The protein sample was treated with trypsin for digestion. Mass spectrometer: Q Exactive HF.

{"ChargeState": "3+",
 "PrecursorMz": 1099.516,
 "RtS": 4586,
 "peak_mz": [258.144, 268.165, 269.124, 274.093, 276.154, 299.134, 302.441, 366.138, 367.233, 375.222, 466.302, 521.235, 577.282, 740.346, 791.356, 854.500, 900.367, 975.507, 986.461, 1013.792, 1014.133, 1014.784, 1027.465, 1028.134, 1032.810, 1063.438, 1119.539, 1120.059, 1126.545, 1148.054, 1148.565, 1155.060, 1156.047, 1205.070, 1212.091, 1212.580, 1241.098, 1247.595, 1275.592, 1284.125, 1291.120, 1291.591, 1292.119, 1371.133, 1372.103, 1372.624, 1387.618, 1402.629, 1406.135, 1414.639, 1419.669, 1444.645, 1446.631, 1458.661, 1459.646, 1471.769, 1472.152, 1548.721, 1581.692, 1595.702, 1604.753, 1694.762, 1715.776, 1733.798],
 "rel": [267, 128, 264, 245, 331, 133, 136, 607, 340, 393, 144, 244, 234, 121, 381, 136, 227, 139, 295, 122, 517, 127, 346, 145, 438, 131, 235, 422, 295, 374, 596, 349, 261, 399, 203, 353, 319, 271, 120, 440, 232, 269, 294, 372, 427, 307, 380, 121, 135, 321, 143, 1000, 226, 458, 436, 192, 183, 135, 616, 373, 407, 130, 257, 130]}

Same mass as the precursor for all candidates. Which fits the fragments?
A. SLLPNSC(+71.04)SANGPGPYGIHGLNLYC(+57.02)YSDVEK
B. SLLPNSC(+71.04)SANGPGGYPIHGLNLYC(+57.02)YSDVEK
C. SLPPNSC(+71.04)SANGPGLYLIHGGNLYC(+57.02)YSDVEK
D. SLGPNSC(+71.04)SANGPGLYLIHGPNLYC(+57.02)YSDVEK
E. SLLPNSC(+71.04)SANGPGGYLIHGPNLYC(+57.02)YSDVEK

Option D. The matched b and y ions number 8 for A, 8 for B, 7 for C, 19 for D and 13 for E.

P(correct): 90%
Ion assignments: y2 at 276.154, y3 at 375.222, y5 at 577.282, y6 at 740.346, y7 at 900.367, y8 at 1063.438, y11 at 1387.618, y12 at 1444.645, y13 at 1581.692, y13 2+ at 791.356, y14 at 1694.762, y19 2+ at 1119.539, y20 2+ at 1148.054, y21 2+ at 1205.070, y23 2+ at 1284.125, y24 2+ at 1371.133, y25 2+ at 1414.639, y28 2+ at 1548.721, y28 3+ at 1032.810, b3 at 258.144, y23-NH3 2+ at 1275.592, y25-NH3 2+ at 1406.135, internal LGP at 268.165, internal GPN at 269.124, internal PNS at 299.134, y20 2+ isotope at 1148.565